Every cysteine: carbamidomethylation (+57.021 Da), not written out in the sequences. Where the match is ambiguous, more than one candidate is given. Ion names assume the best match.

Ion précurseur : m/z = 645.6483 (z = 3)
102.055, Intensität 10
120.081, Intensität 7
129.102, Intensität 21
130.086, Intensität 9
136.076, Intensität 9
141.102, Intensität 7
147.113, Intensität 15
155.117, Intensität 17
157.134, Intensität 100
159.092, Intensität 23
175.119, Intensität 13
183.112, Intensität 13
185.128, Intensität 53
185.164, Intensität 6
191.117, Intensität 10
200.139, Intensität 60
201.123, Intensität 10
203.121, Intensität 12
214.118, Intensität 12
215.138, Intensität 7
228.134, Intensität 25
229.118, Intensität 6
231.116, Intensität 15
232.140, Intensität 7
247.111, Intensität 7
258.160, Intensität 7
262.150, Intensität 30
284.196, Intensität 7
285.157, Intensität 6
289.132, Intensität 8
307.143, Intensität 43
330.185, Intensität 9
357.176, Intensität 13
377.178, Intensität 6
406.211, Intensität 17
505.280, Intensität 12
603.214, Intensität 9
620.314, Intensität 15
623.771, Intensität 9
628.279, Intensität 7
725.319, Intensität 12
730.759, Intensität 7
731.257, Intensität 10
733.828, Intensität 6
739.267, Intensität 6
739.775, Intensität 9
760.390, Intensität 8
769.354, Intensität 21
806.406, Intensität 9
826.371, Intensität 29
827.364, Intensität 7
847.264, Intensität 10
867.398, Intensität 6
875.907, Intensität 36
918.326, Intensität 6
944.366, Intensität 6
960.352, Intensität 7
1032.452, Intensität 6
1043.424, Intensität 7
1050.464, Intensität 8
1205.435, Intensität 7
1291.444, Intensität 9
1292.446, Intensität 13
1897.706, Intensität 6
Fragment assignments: 157.134 a_2; 185.128 b_2; 307.143 y_2; 875.907 y_15²⁺; 826.371 y_14²⁺; 769.354 y_13²⁺; 129.102 y_1-H2O; 406.211 y_3; 147.113 y_1; 214.118 int. VN; 505.280 y_4; 725.319 y_12-NH3²⁺; 102.055 Imm-E; 130.086 y_1-NH3; 806.406 y_7; 289.132 y_2-H2O; 284.196 b_3; 733.828 y_12²⁺; 285.157 int. VNA; 867.398 y_15-NH3²⁺
Best match: AIVNAQCKDESVDVVCK
Conf.: 0.99
PTMs: only the fixed ones; Calculated mass: 1933.9237 Da; Error: -0.3 ppm; Intensity explained: 47%; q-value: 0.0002; Precursor neutral mass: 1933.923 Da; Order not fixed by the main ion series: A1-I2, Q6-E10, S11-D13

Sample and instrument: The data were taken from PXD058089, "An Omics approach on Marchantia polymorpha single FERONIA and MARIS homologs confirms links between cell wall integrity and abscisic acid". Sample source (organism): Marchantia polymorpha. Recorded for this sample: run type: fraction series; material: thallus with rhizoids; pooled conditions: Tak-1, Tak-2, Mpfer-1, Mpmri-1; extract: strong cation exchange fractionation; fraction: SCX fraction 6. Protease used: trypsin. Measured on Q Exactive Plus (HCD).